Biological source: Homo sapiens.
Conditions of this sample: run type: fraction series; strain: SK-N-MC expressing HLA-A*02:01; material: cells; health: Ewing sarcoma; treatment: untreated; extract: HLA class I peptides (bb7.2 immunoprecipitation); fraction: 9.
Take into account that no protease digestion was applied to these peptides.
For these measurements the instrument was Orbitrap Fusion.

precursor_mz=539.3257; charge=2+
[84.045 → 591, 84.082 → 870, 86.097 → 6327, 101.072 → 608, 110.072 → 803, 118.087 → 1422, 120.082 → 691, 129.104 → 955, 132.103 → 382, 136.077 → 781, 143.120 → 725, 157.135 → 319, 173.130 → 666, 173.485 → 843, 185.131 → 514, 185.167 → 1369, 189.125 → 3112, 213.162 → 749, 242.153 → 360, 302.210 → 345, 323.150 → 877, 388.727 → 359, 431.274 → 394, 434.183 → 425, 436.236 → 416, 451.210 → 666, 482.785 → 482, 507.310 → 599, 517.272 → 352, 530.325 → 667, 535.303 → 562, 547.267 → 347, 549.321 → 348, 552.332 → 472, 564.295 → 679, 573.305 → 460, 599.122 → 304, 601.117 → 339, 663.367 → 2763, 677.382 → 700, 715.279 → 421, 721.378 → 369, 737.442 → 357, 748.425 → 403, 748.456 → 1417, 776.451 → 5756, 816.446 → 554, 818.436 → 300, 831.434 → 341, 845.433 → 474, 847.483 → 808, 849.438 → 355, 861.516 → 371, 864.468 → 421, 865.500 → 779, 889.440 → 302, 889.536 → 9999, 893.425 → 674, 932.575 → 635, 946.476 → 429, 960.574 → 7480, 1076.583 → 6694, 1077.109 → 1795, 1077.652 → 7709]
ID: VIQGHQIIAV
Estimated probability: 99%
Elemental formula: C49H84N14O13 | Theoretical neutral mass: 1076.6342 Da | Mass error: +2.4 ppm | Bonds covered: 7 of 9 | Source protein: AT-rich interactive domain-containing protein 2 (ARID2, Q68CP9) | Location: 1477-1486 | Order not shown by the fragments: V1-I2, G4-H5
Peak annotations: Imm-Q-NH3 = 84.045; Imm-L/I = 86.097; Imm-Q = 101.072; Imm-H = 110.072; y1 = 118.087; int IA-CO = 157.135; int IA = 185.131; a2 = 185.167; y2 = 189.125; b2 = 213.162; int IQ = 242.153; y3 = 302.210; int QGH = 323.150; b7++ = 388.727; int IQGH = 436.236; int QGHQ = 451.210; a5 = 507.310; parent-H2O++ = 530.325; b5 = 535.303; b6 = 663.367; y7 = 737.442; a7 = 748.456; b7 = 776.451; y8 = 865.500; b8 = 889.536; a9 = 932.575; b9 = 960.574; parent = 1077.652